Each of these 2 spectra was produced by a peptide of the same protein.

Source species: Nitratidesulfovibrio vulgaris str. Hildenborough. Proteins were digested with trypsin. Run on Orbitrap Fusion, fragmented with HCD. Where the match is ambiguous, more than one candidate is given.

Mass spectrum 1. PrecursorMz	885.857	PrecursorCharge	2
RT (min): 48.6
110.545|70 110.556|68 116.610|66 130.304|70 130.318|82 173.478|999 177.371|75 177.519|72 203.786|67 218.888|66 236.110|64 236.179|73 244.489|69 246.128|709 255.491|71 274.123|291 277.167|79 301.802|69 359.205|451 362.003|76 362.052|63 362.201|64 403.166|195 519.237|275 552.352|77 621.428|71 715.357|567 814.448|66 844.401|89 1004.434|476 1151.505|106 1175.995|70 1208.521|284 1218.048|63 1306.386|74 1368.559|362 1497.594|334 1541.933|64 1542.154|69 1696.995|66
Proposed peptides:
1. C[+57.0215]IEC[+57.0215]GFC[+57.0215]EPVC[+57.0215]PSR, almost certain
Annotated peaks: a(2)+ (246.128); b(2)+ (274.123); y(3)+ (359.205); b(3)+ (403.166); y(4)+ (519.237); y(6)+ (715.357); y(7)+ (844.401); y(8)+ (1004.434); y(9)+ (1151.505); y(10)+ (1208.521); y(11)+ (1368.559); y(12)+ (1497.594)

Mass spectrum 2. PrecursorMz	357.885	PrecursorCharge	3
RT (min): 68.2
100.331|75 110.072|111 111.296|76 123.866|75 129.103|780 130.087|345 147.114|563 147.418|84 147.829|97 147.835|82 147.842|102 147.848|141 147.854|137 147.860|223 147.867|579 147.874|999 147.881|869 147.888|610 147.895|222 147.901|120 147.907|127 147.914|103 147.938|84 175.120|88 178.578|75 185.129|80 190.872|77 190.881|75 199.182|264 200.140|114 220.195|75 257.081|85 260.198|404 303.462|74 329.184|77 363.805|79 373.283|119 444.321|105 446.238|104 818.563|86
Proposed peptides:
1. AKELDAALLK, almost certain
Annotated peaks: y(1)-H2O+ (129.103); y(1)-NH3+ (130.087); y(1)+ (147.114); b(2)+ (200.140); y(2)+ (260.198); b(3)+ (329.184); y(3)+ (373.283); y(4)+ (444.321)

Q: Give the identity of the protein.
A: D-lactate dehydrogenase (cytochrome) (DVU_0253, Q72FG1).

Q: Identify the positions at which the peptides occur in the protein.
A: CIECGFCEPVCPSR (542-555), AKELDAALLK (776-785).

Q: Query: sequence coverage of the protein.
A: 24 of the 941 residues, or 3%.